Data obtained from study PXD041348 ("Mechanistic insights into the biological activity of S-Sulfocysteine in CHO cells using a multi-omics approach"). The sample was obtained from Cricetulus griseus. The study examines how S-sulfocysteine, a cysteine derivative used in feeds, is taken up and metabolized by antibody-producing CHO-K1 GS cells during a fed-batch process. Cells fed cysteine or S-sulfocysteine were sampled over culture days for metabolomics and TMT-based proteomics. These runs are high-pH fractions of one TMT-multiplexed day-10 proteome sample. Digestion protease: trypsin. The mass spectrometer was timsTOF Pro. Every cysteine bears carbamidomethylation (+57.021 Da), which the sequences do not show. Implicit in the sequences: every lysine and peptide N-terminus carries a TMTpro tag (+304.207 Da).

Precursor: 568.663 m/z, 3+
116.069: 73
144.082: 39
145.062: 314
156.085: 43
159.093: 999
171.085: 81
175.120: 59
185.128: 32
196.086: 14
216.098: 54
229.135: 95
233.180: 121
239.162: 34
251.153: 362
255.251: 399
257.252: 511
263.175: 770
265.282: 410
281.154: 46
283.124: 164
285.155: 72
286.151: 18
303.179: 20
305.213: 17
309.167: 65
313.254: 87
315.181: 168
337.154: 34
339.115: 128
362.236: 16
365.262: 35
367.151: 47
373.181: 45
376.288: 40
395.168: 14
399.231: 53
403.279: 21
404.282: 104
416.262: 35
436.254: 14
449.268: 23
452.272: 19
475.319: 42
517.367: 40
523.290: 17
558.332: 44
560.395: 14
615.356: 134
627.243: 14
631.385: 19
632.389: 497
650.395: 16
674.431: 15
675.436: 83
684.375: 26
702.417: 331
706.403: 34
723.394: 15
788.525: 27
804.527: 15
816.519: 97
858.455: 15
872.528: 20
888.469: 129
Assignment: VLDAIWSGAALGAR (99%)
Elemental formula: C71[13C]7H127N19[15N]2O21
Bonds covered: 9 of 13
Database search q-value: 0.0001
Neutral mass: 1702.967 Da
Stretches of unproven order: A4-I5, W6-S7, G12-A13
Marked peaks: 159.093 -> W immonium | 175.120 -> y1 | 216.098 -> internal SGA | 286.151 -> y3-NH3 | 303.179 -> y3 | 305.213 -> cleaved tag | 376.288 -> a1 | 399.231 -> y4-NH3 | 404.282 -> b1 | 416.262 -> y4 | 517.367 -> b2 | 558.332 -> y6 | 615.356 -> y7 | 632.389 -> b3 | 684.375 -> y8-H2O | 788.525 -> a5 | 816.519 -> b5 | 888.469 -> y9